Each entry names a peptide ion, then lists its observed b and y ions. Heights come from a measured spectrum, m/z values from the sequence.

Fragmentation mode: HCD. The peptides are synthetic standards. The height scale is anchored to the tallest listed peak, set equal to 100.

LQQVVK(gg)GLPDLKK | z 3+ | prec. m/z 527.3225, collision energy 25
147.113 : 5 <y1+>; 242.150 : 40 <b2+>; 275.208 : 3 <y2+>; 300.689 : 11 <y5++>; 370.208 : 13 <b3+>; 385.742 : 2 <y7++>; 388.292 : 7 <y3+>; 405.745 : 2 <b6++>;
434.256 : 2 <b7++>; 469.277 : 15 <b4+>; 490.798 : 2 <b8++>; 503.319 : 2 <y4+>; 506.811 : 21 <y8++>; 556.345 : 15 <y9++>; 568.345 : 11 <b5+>; 600.372 : 69 <y5+>;
605.880 : 23 <y10++>; 669.909 : 100 <y11++>; 713.456 : 3 <y6+>; 733.938 : 22 <y12++>; 770.477 : 24 <y7+>; 810.483 : 2 <b6+>; 867.505 : 3 <b7+>; 980.589 : 3 <b8+>;
1012.615 : 5 <y8+>; 1111.683 : 3 <y9+>

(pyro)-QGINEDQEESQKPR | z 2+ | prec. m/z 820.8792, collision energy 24
175.119 : 6 <y1+>; 272.172 : 100 <y2+>; 282.145 : 4 <b3+>; 396.188 : 21 <b4+>; 400.267 : 26 <y3+>; 501.254 : 24 <y8++>; 525.230 : 35 <b5+>; 528.325 : 7 <y4+>;
558.768 : 18 <y9++>; 615.357 : 32 <y5+>; 623.289 : 14 <y10++>; 640.257 : 22 <b6+>; 680.310 : 35 <y11++>; 736.852 : 5 <y12++>; 744.400 : 28 <y6+>; 768.316 : 11 <b7+>;
873.442 : 25 <y7+>; 897.358 : 23 <b8+>; 1001.501 : 33 <y8+>; 1026.401 : 8 <b9+>; 1113.433 : 3 <b10+>; 1116.528 : 30 <y9+>; 1245.571 : 9 <y10+>

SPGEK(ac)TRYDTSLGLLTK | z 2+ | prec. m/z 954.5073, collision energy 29
147.113 : 23 <y1+>; 185.092 : 5 <b2+>; 248.160 : 69 <y2+>; 361.245 : 44 <y3+>; 474.329 : 5 <y4+>; 531.350 : 20 <y5+>; 541.262 : 4 <b5+>; 589.278 : 11 <b10++>;
632.794 : 12 <b11++>; 644.434 : 6 <y6+>; 689.336 : 10 <b12++>; 717.847 : 100 <b13++>; 769.433 : 6 <y13++>; 774.389 : 48 <b14++>; 830.931 : 20 <b15++>; 832.514 : 21 <y8+>;
862.465 : 13 <y15++>; 881.455 : 20 <b16++>; 910.991 : 6 <y16++>; 1076.501 : 30 <b9+>; 1177.548 : 9 <b10+>; 1264.580 : 12 <b11+>; 1377.664 : 17 <b12+>; 1434.686 : 23 <b13+>;
1547.770 : 37 <b14+>; 1660.854 : 28 <b15+>

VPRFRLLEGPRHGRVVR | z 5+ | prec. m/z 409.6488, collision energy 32
175.119 : 22 <y1+>; 197.128 : 1 <b2+>; 241.817 : 6 <y6+++>; 265.182 : 1 <y4++>; 274.187 : 9 <y2+>; 293.693 : 11 <y5++>; 326.202 : 3 <y8+++>; 328.703 : 12 <b5++>;
345.209 : 100 <y9+++>; 353.230 : 2 <b3+>; 362.222 : 28 <y6++>; 373.256 : 11 <y3+>; 388.223 : 4 <y10+++>; 425.918 : 8 <y11+++>; 441.267 : 6 <b11+++>; 441.787 : 6 <b7++>;
463.613 : 12 <y12+++>; 486.953 : 2 <b12+++>; 505.960 : 3 <b13+++>; 506.309 : 24 <b8++>; 517.310 : 2 <y9++>; 534.819 : 11 <b9++>; 661.396 : 1 <b11++>

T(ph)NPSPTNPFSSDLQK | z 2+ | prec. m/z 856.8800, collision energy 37
147.113 : 16 <y1+>; 275.171 : 10 <y2+>; 388.255 : 15 <y3+>; 461.237 : 6 <y8++>; 503.282 : 7 <y4+>; 590.314 : 17 <y5+>; 617.309 : 14 <y11++>; 660.825 : 4 <y12++>;
677.346 : 27 <y6+>; 709.352 : 7 <y13++>; 824.415 : 9 <y7+>; 921.468 : 100 <y8+>; 1035.510 : 18 <y9+>; 1136.558 : 15 <y10+>; 1233.611 : 49 <y11+>; 1320.643 : 22 <y12+>;
1417.696 : 7 <y13+>

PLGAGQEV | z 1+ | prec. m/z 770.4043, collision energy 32
118.086 : 6 <y1+>; 211.144 : 31 <b2+>; 247.129 : 13 <y2+>; 268.166 : 100 <b3+>; 339.203 : 71 <b4+>; 375.187 : 9 <y3+>; 396.224 : 22 <b5+>; 432.209 : 8 <y4+>;
503.246 : 5 <y5+>; 524.283 : 46 <b6+>; 560.267 : 22 <y6+>; 653.325 : 53 <b7+>; 673.352 : 17 <y7+>

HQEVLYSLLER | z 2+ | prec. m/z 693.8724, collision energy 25
175.119 : 14 <y1+>; 266.125 : 100 <b2+>; 304.162 : 4 <y2+>; 395.167 : 22 <b3+>; 417.246 : 6 <y3+>; 494.236 : 23 <b4+>; 530.330 : 5 <y4+>; 607.320 : 16 <b5+>;
617.362 : 22 <y5+>; 625.343 : 23 <y10++>; 770.383 : 7 <b6+>; 780.425 : 31 <y6+>; 857.415 : 2 <b7+>; 893.509 : 28 <y7+>; 970.499 : 2 <b8+>; 992.578 : 24 <y8+>;
1083.583 : 2 <b9+>; 1121.620 : 75 <y9+>; 1212.626 : 4 <b10+>; 1249.679 : 31 <y10+>

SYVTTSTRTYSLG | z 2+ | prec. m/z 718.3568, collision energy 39
189.123 : 10 <y2+>; 251.103 : 100 <b2+>; 276.155 : 2 <y3+>; 350.171 : 10 <b3+>; 451.219 : 3 <b4+>; 696.367 : 7 <y6+>; 797.415 : 11 <y7+>; 884.447 : 22 <y8+>;
896.447 : 3 <b8+>; 985.495 : 30 <y9+>; 997.495 : 4 <b9+>; 1086.543 : 58 <y10+>; 1185.611 : 20 <y11+>; 1247.590 : 5 <b11+>

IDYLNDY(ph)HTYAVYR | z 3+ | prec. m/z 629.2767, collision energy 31
175.119 : 13 <y1+>; 229.118 : 38 <b2+>; 338.182 : 18 <y2+>; 392.182 : 20 <b3+>; 437.251 : 12 <y3+>; 455.233 : 7 <y7++>; 508.288 : 25 <y4+>; 576.747 : 27 <y8++>;
634.261 : 25 <y9++>; 671.351 : 27 <y5+>; 691.282 : 100 <y10++>; 747.824 : 65 <y11++>; 772.399 : 34 <y6+>; 829.356 : 51 <y12++>; 886.869 : 52 <y13++>; 909.458 : 22 <y7+>;
1152.487 : 10 <y8+>; 1267.514 : 11 <y9+>; 1381.557 : 10 <y10+>

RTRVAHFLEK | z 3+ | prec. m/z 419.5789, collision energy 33
147.113 : 28 <y1+>; 207.632 : 3 <b3++>; 276.155 : 9 <y2+>; 292.685 : 3 <b5++>; 337.187 : 1 <y5++>; 361.214 : 83 <b6++>; 389.239 : 3 <y3+>; 434.749 : 100 <b7++>;
491.291 : 42 <b8++>; 500.290 : 4 <y8++>; 536.308 : 3 <y4+>; 555.812 : 43 <b9++>; 584.363 : 2 <b5+>; 721.422 : 5 <b6+>; 868.490 : 2 <b7+>

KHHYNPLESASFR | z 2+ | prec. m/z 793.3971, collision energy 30
175.119 : 10 <y1+>; 266.161 : 48 <b2+>; 322.187 : 2 <y2+>; 403.220 : 28 <b3+>; 566.283 : 14 <b4+>; 567.289 : 22 <y5+>; 660.820 : 100 <y11++>; 680.326 : 16 <b5+>;
696.331 : 7 <y6+>; 729.350 : 91 <y12++>; 906.468 : 63 <y8+>; 1019.506 : 3 <b8+>; 1020.511 : 70 <y9+>; 1183.574 : 91 <y10+>; 1320.633 : 76 <y11+>

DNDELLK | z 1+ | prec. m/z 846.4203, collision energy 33
147.113 : 22 <y1+>; 230.077 : 22 <b2+>; 260.197 : 36 <y2+>; 345.104 : 60 <b3+>; 373.281 : 23 <y3+>; 474.147 : 100 <b4+>; 502.324 : 16 <y4+>; 587.231 : 31 <b5+>;
617.350 : 5 <y5+>; 700.315 : 2 <b6+>; 731.393 : 11 <y6+>

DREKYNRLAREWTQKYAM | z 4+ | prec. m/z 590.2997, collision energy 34
150.058 : 48 <y1+>; 221.095 : 26 <y2+>; 401.178 : 3 <b3+>; 434.906 : 2 <b10+++>; 477.920 : 3 <b11+++>; 481.744 : 5 <b7++>; 529.273 : 2 <b4+>; 538.286 : 3 <b8++>;
573.629 : 5 <b13+++>; 573.804 : 7 <b9++>; 610.642 : 5 <y14+++>; 616.315 : 17 <b14+++>; 653.340 : 14 <y15+++>; 659.013 : 100 <b15+++>; 696.355 : 3 <y16+++>; 713.368 : 31 <b16+++>;
737.047 : 24 <b17+++>; 915.459 : 3 <y14++>; 923.969 : 3 <b14++>; 979.507 : 2 <y15++>